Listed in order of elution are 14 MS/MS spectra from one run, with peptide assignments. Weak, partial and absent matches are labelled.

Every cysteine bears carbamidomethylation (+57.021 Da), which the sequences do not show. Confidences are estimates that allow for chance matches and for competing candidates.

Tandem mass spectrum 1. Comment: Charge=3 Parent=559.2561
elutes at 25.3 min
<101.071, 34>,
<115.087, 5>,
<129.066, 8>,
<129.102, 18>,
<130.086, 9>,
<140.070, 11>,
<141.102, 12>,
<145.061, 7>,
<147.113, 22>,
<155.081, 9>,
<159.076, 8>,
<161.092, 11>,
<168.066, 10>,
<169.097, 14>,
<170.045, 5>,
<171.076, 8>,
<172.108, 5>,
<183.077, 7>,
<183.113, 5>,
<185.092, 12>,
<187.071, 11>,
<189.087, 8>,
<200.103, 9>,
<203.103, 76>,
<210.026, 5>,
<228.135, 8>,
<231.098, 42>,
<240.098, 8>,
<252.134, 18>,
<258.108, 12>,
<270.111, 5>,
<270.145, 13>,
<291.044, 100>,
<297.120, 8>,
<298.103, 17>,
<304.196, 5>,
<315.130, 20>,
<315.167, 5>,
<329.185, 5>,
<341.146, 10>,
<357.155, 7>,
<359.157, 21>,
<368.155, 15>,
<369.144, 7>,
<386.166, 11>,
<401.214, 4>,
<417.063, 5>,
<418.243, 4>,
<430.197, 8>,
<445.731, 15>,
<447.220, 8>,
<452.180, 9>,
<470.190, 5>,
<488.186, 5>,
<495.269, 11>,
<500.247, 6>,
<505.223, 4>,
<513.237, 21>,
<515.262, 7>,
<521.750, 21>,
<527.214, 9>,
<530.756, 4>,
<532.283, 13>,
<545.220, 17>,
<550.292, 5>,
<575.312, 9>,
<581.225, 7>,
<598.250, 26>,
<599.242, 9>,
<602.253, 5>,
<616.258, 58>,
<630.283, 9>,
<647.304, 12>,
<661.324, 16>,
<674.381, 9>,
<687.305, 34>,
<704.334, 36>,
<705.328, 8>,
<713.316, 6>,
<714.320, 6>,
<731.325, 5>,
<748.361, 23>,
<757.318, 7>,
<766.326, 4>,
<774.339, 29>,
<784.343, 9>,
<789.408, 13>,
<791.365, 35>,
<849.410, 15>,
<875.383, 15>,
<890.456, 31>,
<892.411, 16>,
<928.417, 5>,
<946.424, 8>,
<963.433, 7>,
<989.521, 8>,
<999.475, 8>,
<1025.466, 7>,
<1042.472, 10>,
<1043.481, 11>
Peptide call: TEQADAPATSGDNNR(cit)K, probability 90%
Modified residues: citrullination on R15 | Elemental formula: C65H106N22O30 | Calculated mass: 1674.7445 Da
Peak identities:
147.113 y1
304.196 y2
418.243 y3
532.283 y4
647.304 y5
704.334 y6
791.365 y7
892.411 y8
530.756 y10++
231.098 b2
359.157 b3
430.197 b4
545.220 b5
616.258 b6
713.316 b7
784.343 b8
129.102 y1-H2O
130.086 y1-NH3
401.214 y3-NH3
515.262 y4-NH3
630.283 y5-NH3
687.305 y6-NH3
774.339 y7-NH3
875.383 y8-NH3
946.424 y9-NH3
1043.481 y10-NH3
521.750 y10-H2O++
714.320 y14-H2O++
341.146 b3-H2O
527.214 b5-H2O
598.250 b6-H2O
599.242 b6-NH3
766.326 b8-H2O
203.103 a2
141.102 int AP-CO
145.061 int SG
159.076 int AD-CO
161.092 int TS-CO
169.097 int AP
171.076 int TS-H2O
172.108 int QA-CO
187.071 int AD
189.087 int TS
200.103 int QA
240.098 int EQ-H2O
252.134 int PAT-H2O
258.108 int EQ
270.145 int PAT
315.130 int QAD
386.166 int QADA
101.071 Q immonium

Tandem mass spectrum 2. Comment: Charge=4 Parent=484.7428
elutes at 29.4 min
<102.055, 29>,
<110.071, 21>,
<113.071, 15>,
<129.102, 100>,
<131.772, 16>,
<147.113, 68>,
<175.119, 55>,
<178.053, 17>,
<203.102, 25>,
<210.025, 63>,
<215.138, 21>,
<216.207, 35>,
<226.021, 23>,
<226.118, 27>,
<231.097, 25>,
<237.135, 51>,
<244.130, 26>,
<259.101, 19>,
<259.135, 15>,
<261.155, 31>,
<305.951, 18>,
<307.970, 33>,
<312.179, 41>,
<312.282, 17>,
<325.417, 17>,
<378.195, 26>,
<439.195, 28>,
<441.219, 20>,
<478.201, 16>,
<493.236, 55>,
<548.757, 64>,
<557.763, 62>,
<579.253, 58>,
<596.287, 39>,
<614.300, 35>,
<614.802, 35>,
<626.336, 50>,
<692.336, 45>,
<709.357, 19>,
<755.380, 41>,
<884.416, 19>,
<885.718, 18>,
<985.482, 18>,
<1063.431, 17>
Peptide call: VHSDRLLETEEGKEHR via the M+1 peak, probability 90%
Modified residues: none | Elemental formula: C80H131N27O29 | Calculated mass: 1933.9606 Da
Peak identities:
175.119 y1
312.179 y2
441.219 y3
626.336 y5
755.380 y6
378.195 y6++
884.416 y7
985.482 y8
493.236 y8++
557.763 y9++
614.300 y10++
237.135 b2
439.195 b4
548.757 y9-H2O++
102.055 E immonium
110.071 H immonium
614.802 y10++ isotope

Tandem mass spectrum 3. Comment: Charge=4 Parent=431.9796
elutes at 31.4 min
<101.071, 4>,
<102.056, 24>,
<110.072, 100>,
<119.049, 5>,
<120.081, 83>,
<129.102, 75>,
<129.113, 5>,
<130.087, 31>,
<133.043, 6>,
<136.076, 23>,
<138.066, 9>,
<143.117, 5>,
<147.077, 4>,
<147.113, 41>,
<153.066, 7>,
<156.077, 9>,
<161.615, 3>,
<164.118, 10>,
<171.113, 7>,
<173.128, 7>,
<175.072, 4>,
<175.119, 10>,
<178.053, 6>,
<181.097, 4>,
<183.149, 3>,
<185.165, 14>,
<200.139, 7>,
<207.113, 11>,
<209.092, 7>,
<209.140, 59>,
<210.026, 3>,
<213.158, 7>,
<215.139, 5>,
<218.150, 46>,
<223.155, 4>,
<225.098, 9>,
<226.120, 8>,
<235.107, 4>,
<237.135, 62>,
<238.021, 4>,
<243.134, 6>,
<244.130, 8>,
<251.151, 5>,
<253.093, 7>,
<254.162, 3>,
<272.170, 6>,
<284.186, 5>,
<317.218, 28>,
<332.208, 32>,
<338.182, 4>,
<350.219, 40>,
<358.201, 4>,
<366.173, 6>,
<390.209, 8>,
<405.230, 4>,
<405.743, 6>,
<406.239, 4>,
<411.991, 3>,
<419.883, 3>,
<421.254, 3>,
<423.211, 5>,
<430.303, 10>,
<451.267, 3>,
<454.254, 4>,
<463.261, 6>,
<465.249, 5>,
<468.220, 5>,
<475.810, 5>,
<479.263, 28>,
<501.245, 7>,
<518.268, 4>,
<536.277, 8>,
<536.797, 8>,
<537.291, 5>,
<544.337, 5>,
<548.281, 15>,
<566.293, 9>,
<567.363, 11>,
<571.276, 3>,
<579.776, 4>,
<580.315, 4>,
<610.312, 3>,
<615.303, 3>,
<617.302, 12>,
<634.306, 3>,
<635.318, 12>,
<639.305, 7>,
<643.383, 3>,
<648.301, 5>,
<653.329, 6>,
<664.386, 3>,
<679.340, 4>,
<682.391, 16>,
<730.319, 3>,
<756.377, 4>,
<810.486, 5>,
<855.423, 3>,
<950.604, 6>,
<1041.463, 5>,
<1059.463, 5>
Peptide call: HVIESSFDKN(deam)HIVAK, probability 99%
Modified residues: deamidation on N10 | Elemental formula: C77H121N21O24 | Calculated mass: 1723.8893 Da
Peak identities:
147.113 y1
218.150 y2
317.218 y3
430.303 y4
567.363 y5
284.186 y5++
682.391 y6
810.486 y7
405.743 y7++
463.261 y8++
536.797 y9++
358.201 y9+++
580.315 y10++
237.135 b2
350.219 b3
479.263 b4
566.293 b5
653.329 b6
579.776 b10++
648.301 b11++
129.102 y1-H2O
130.087 y1-NH3
200.139 y2-H2O
454.254 y8-H2O++
679.340 y12-H2O++
332.208 b3-H2O
548.281 b5-H2O
635.318 b6-H2O
639.305 b11-H2O++
209.140 a2
451.267 a4
143.117 int VA-CO
147.077 int SS-CO
171.113 int VA
175.072 int SS
185.165 int VI-CO
207.113 int SF-CO
213.158 int VI
215.139 int IE-CO
223.155 int HI-CO
225.098 int N(deam)H-CO
235.107 int SF
243.134 int IE
244.130 int DK
251.151 int HI
253.093 int N(deam)H
421.254 int HIVA
465.249 int N(deam)HIV
102.056 E immonium
110.072 H immonium
120.081 F immonium

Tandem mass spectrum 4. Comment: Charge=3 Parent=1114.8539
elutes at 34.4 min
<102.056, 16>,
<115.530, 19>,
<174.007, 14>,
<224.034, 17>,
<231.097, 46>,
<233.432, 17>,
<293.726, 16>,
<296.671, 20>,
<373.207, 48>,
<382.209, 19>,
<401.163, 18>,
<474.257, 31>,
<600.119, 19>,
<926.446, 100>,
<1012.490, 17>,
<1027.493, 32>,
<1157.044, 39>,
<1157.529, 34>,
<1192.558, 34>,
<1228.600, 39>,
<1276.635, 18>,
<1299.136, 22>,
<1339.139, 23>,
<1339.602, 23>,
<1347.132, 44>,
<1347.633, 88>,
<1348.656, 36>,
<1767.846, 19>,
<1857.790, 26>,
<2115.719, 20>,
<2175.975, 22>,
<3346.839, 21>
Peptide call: TESTETPAAAAPEKTPTEN(deam)GTTETPPEETPEK, probability 90%
Modified residues: deamidation on N19 | Elemental formula: C139H220N34O61 | Calculated mass: 3341.5158 Da
Peak identities:
373.207 y3
474.257 y4
926.446 y8
1027.493 y9
1857.790 y17
1157.044 y21++
1192.558 y22++
1347.633 y26++
231.097 b2
1339.139 y26-NH3++
401.163 b4-H2O
382.209 int PAAAA
102.056 E immonium

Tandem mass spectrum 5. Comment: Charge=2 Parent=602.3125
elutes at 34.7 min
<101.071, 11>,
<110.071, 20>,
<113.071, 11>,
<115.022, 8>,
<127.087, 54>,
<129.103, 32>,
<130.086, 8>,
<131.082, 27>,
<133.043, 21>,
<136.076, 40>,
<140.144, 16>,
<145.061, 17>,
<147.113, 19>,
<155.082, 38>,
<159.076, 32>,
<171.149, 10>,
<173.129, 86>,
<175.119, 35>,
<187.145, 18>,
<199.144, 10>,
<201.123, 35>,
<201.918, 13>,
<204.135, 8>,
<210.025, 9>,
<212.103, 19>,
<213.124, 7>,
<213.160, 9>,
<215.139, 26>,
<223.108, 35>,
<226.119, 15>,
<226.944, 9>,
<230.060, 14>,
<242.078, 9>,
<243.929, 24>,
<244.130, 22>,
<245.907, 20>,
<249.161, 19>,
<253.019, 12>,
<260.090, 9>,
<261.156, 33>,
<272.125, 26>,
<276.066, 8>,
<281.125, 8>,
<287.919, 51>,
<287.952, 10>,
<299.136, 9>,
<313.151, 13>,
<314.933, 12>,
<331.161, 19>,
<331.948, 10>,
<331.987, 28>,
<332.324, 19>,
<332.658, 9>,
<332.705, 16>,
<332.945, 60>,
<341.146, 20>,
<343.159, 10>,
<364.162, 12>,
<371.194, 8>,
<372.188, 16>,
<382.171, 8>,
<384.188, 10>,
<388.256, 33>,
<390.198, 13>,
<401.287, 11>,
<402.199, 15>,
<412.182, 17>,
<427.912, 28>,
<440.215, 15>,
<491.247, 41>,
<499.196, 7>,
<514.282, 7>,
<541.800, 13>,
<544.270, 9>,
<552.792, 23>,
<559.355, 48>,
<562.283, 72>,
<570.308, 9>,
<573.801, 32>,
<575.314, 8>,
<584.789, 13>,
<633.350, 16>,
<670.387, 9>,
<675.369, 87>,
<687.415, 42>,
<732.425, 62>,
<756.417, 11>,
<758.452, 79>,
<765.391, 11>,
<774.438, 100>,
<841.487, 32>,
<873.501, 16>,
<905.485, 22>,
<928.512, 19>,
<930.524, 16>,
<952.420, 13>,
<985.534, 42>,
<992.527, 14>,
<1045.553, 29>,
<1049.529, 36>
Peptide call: ASN(deam)GVVIATENK, probability 99%
Modified residues: deamidation on N3 | Elemental formula: C50H86N14O20 | Calculated mass: 1202.6143 Da
Peak identities:
147.113 y1
261.156 y2
390.198 y3
491.247 y4
562.283 y5
675.369 y6
774.438 y7
873.501 y8
930.524 y9
1045.553 y10
159.076 b2
129.103 y1-H2O
130.086 y1-NH3
244.130 y2-NH3
372.188 y3-H2O
544.270 y5-H2O
756.417 y7-H2O
412.182 b5-H2O
131.082 a2
242.078 int SN(deam)G-H2O
260.090 int SN(deam)G
272.125 int N(deam)GV
371.194 int N(deam)GVV

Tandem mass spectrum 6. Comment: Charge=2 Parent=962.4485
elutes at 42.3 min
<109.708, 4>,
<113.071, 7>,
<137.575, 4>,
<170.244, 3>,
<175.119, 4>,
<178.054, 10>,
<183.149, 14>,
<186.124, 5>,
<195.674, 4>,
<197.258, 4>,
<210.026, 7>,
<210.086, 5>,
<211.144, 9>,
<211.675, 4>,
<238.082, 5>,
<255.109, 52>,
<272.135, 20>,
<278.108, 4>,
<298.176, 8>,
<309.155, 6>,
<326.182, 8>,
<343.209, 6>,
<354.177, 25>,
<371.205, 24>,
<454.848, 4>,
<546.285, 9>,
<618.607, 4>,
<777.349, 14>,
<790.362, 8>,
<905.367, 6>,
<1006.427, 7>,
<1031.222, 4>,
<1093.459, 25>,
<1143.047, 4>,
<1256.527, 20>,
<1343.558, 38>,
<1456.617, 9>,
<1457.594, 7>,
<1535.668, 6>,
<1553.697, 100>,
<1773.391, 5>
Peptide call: RN(deam)VPISYSTDEDEIER, probability 90%
Modified residues: deamidation on N2 | Elemental formula: C80H126N22O33 | Calculated mass: 1922.8858 Da
Peak identities:
175.119 y1
546.285 y4
790.362 y6
905.367 y7
1006.427 y8
1093.459 y9
1256.527 y10
1343.558 y11
1456.617 y12
1553.697 y13
777.349 y13++
272.135 b2
371.205 b3
1535.668 y13-H2O
255.109 b2-NH3
354.177 b3-NH3
343.209 a3
183.149 int PI-CO
211.144 int PI
298.176 int PIS

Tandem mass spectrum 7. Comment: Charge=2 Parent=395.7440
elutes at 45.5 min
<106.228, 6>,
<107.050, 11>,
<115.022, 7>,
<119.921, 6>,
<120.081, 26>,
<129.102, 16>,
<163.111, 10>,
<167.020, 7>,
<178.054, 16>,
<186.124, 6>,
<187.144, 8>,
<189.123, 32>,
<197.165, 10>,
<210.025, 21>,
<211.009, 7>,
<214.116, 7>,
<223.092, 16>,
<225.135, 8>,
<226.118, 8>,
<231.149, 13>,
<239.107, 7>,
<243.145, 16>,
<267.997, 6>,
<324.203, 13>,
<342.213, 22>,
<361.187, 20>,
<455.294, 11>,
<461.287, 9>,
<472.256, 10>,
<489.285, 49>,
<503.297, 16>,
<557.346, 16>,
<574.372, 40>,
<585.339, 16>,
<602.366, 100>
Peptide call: KNVFIIG, probability 95%
Modified residues: none | Elemental formula: C38H63N9O9 | Calculated mass: 789.4749 Da
Peak identities:
189.123 y2
243.145 b2
342.213 b3
489.285 b4
602.366 b5
225.135 b2-H2O
226.118 b2-NH3
324.203 b3-H2O
472.256 b4-NH3
585.339 b5-NH3
461.287 a4
574.372 a5
361.187 int NVF
120.081 F immonium

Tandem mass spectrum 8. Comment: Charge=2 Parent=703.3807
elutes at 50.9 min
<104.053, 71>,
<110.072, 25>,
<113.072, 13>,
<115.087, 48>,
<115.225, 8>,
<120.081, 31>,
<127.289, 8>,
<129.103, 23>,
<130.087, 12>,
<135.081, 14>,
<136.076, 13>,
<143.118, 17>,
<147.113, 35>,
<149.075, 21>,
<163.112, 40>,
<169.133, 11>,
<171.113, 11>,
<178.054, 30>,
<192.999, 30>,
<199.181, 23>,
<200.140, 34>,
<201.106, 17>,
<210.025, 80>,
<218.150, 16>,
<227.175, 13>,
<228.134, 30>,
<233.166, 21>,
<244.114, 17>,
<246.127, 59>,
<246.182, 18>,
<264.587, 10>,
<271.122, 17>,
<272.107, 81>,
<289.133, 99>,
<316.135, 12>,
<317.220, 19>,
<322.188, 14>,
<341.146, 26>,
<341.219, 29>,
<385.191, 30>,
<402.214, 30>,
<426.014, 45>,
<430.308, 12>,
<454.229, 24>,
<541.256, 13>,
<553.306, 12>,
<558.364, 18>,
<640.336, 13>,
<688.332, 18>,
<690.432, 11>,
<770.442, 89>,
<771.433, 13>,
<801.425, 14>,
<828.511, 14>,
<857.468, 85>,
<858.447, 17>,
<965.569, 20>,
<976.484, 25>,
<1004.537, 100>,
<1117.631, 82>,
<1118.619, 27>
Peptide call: MRIFSPDQIVAK via the M+1 peak, probability 85%
Modified residues: none | Elemental formula: C63H105N17O17S | Calculated mass: 1403.7595 Da
Peak identities:
147.113 y1
218.150 y2
317.220 y3
430.308 y4
558.364 y5
770.442 y7
857.468 y8
1004.537 y9
1117.631 y10
129.103 y1-H2O
130.087 y1-NH3
200.140 y2-H2O
271.122 b2-NH3
341.146 int PDQ
341.219 int QIV
454.229 int PDQI
104.053 M immonium
120.081 F immonium

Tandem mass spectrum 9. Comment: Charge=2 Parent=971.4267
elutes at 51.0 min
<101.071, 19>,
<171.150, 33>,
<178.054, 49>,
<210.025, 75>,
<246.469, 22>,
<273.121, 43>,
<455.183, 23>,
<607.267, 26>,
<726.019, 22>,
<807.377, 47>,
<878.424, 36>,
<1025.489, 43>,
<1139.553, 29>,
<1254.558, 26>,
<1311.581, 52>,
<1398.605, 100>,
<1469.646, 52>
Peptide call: AESGQASGNN(deam)FASLEEAMK, probability 60%; AESGQASGN(deam)NFASLEEAMK, probability 30%
The peaks do not settle the modification site.
Peak identities for the first candidate:
607.267 y5
807.377 y7
878.424 y8
1025.489 y9
1254.558 y11
1311.581 y12
1398.605 y13
1469.646 y14
455.183 b5-H2O
101.071 Q immonium

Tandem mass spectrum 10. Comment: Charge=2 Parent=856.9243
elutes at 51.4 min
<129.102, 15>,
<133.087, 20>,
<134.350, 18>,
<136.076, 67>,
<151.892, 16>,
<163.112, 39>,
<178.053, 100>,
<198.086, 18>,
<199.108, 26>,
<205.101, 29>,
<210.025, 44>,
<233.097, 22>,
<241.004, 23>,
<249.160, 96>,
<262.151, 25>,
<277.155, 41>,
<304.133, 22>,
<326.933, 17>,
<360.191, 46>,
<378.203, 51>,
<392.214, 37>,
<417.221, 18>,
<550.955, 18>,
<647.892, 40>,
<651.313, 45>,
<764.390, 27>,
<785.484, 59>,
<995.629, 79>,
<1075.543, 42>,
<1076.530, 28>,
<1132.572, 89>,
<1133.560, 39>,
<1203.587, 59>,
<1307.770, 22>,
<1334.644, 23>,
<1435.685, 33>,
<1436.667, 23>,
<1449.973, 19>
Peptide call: YITMAGPDVLCVSASK via the M+1 peak, probability 99%
Modified residues: only the fixed ones | Elemental formula: C74H122N18O24S2 | Calculated mass: 1710.8321 Da
Peak identities:
392.214 y4
651.313 y6
764.390 y7
1075.543 y10
1132.572 y11
1203.587 y12
1334.644 y13
1435.685 y14
277.155 b2
378.203 b3
129.102 y1-H2O
360.191 b3-H2O
249.160 a2
205.101 int TM-CO
233.097 int TM
304.133 int TMA
136.076 Y immonium

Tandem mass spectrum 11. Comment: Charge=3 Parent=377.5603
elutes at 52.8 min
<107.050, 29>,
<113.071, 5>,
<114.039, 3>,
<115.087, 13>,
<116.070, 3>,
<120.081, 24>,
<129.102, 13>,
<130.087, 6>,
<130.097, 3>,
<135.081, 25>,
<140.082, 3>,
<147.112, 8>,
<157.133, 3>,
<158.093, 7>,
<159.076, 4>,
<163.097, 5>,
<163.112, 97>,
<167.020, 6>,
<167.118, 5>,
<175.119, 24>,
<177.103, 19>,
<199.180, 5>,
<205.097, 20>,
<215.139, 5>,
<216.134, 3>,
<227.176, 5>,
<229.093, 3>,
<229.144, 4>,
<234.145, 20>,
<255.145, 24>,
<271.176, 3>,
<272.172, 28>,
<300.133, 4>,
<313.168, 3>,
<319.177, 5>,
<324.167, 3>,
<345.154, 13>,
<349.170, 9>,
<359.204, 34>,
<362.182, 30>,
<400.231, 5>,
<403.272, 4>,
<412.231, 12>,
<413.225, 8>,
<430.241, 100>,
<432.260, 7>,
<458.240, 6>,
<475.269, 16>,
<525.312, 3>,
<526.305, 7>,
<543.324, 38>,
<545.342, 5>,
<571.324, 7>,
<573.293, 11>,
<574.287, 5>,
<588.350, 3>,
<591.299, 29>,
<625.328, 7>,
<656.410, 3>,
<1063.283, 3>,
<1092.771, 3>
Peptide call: GFR(cit)LLLASPR, probability 90%
Modified residues: citrullination on R3 | Elemental formula: C52H87N15O13 | Calculated mass: 1129.6608 Da
Peak identities:
175.119 y1
272.172 y2
359.204 y3
430.241 y4
543.324 y5
656.410 y6
205.097 b2
362.182 b3
475.269 b4
588.350 b5
158.093 y1-NH3
255.145 y2-NH3
412.231 y4-H2O
525.312 y5-H2O
345.154 b3-NH3
458.240 b4-NH3
571.324 b5-NH3
177.103 a2
159.076 int AS
199.180 int LL-CO
227.176 int LL
271.176 int R(cit)L
120.081 F immonium

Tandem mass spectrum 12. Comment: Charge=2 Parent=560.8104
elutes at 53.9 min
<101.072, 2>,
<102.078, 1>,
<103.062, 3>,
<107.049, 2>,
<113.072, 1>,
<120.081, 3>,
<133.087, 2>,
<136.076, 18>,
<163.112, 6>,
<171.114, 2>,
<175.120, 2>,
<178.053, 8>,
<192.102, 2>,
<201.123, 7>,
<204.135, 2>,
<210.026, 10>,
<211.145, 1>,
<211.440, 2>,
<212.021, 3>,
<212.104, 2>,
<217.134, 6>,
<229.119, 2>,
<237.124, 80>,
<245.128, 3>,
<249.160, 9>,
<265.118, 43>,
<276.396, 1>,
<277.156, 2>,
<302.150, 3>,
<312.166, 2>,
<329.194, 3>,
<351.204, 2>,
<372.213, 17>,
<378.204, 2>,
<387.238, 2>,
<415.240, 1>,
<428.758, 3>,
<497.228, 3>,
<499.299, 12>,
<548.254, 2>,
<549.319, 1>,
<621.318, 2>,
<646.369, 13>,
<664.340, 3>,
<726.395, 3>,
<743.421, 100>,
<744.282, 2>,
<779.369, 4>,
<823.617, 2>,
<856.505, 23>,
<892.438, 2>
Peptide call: TYLPFGLGPR, probability 99%
Modified residues: none | Elemental formula: C54H81N13O13 | Calculated mass: 1119.6077 Da
Peak identities:
175.120 y1
329.194 y3
499.299 y5
646.369 y6
743.421 y7
372.213 y7++
856.505 y8
428.758 y8++
265.118 b2
378.204 b3
312.166 y3-NH3
726.395 y7-NH3
237.124 a2
171.114 int GL
211.145 int LP
217.134 int PF-CO
245.128 int PF
249.160 int YL-CO
277.156 int YL
302.150 int PFG
120.081 F immonium
136.076 Y immonium

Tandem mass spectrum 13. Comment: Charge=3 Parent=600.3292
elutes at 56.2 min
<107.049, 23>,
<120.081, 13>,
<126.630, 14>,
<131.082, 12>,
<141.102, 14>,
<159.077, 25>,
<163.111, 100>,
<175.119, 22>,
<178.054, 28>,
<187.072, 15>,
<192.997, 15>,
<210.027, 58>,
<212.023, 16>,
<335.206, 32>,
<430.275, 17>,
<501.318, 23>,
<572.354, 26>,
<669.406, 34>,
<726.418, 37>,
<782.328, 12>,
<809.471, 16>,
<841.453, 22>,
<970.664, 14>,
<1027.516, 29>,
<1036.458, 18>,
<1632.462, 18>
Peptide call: SALATTLLGEDGPAAALAR via the M+1 peak, probability 99%
Modified residues: none | Elemental formula: C77H132N22O27 | Calculated mass: 1796.9632 Da
Peak identities:
175.119 y1
430.275 y4
501.318 y5
572.354 y6
669.406 y7
335.206 y7++
726.418 y8
841.453 y9
1027.516 y11
159.077 b2
131.082 a2
187.072 int GE

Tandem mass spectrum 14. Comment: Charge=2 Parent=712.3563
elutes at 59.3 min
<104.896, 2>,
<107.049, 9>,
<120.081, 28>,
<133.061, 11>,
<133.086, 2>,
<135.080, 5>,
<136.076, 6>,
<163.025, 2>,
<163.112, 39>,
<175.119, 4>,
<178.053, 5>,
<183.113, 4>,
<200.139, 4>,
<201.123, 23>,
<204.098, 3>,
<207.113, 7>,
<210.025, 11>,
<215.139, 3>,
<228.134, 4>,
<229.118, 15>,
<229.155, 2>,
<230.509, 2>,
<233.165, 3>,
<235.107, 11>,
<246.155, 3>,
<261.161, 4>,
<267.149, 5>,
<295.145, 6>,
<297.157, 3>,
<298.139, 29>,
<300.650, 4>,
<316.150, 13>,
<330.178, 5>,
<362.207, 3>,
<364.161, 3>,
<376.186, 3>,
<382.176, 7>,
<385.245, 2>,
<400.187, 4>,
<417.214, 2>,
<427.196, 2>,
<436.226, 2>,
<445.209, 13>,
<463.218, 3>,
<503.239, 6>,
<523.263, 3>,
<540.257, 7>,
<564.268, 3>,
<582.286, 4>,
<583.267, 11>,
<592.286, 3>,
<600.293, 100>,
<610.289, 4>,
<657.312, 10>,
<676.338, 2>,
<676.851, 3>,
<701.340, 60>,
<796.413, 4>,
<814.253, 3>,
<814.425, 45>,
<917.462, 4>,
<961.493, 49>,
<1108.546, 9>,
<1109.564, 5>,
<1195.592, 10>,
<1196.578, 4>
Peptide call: N(deam)LSFFLTPPCAR, probability 99%
Modified residues: deamidation on N1 | Elemental formula: C65H98N16O18S | Calculated mass: 1422.6966 Da
Peak identities:
175.119 y1
246.155 y2
503.239 y4
600.293 y5
701.340 y6
814.425 y7
961.493 y8
1195.592 y10
229.118 b2
316.150 b3
463.218 b4
610.289 b5
583.267 y5-NH3
796.413 y7-H2O
298.139 b3-H2O
445.209 b4-H2O
201.123 a2
207.113 int SF-CO
215.139 int LT
233.165 int FL-CO
235.107 int SF
261.161 int FL
267.149 int FF-CO
295.145 int FF
362.207 int FLT
382.176 int SFF
120.081 F immonium

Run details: Digestion was done with trypsin. Acquisition details: instrument Q Exactive, fragmentation HCD.